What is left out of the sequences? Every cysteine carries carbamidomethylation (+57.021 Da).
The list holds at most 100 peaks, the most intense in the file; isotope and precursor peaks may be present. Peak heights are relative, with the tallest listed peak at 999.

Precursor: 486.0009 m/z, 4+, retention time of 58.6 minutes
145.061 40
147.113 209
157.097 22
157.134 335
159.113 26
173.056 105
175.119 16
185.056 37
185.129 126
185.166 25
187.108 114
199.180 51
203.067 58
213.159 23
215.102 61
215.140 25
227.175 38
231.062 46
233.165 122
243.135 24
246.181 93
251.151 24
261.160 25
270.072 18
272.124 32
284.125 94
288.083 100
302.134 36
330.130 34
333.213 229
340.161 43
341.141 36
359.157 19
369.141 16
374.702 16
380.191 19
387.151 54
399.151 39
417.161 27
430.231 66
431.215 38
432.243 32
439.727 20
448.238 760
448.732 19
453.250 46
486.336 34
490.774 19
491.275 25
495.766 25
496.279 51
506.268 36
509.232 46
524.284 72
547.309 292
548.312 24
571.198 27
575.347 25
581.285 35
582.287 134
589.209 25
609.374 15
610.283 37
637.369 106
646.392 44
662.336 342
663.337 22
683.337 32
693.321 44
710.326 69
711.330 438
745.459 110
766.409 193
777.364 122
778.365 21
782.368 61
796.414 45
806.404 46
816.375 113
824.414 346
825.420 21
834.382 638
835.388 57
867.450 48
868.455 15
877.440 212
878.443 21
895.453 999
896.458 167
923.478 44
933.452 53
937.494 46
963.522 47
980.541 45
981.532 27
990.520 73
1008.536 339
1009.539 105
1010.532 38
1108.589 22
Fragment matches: 147.113 = y1, 246.181 = y2, 333.213 = y3, 448.238 = y4, 547.309 = y5, 662.336 = y6, 777.364 = y7, 834.382 = y8, 933.452 = y9, 185.129 = b2, 524.284 = b5, 637.369 = b6, 766.409 = b7, 895.453 = b8, 1008.536 = b9, 430.231 = y4-H2O, 431.215 = y4-NH3, 816.375 = y8-H2O, 506.268 = b5-H2O, 374.702 = b7-H2O²⁺, 877.440 = b8-H2O, 990.520 = b9-H2O, 495.766 = b9-H2O²⁺, 157.134 = a2, 609.374 = a6, 980.541 = a9, 145.061 = internal GD-CO, 157.097 = internal VG, 159.113 = internal SV-CO, 173.056 = internal GD, 185.056 = internal DS-H2O, 185.166 = internal LV-CO, 187.108 = internal SV, 203.067 = internal DS, 213.159 = internal LV, 215.102 = internal DV, 215.140 = internal LT, 231.062 = internal DD, 243.135 = internal LE, 251.151 = internal HL, 272.124 = internal VGD, 284.125 = internal VDS-H2O, 288.083 = internal GDD, 302.134 = internal VDS, 330.130 = internal DDV, 340.161 = internal TTH, 380.191 = internal HLE, 387.151 = internal VGDD, 417.161 = internal DVDS, 509.232 = internal HLEE, 548.312 = y5 13C, 663.337 = y6 13C, 778.365 = y7 13C, 835.388 = y8 13C, 878.443 = b8-H2O 13C, 896.458 = b8 13C, 1009.539 = b9 13C
What it could be:
1. ALTTHLEELVGDDVDSVK (99%)
Mods: none
Calculated mass: 1939.9739 Da
Precursor error: +0.3 ppm
Intensity explained: 74%
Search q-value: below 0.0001
Protein match: Ran guanine nucleotide release factor (SMACR_05916, A0A8S8ZTW3)
Location: 69-86
Taxon: Sordaria macrospora
Observed mass: 1939.974 Da

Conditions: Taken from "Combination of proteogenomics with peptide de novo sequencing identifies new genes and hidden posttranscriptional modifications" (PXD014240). The sample originates from Sordaria macrospora. Sample conditions: strain: R19027 (wild type); genotype: wild type; genome: PRJNA391581; material: mycelium; time: 7 days; medium: BMM liquid medium; method: trypsin digestion, pH 8. Digestion: trypsin.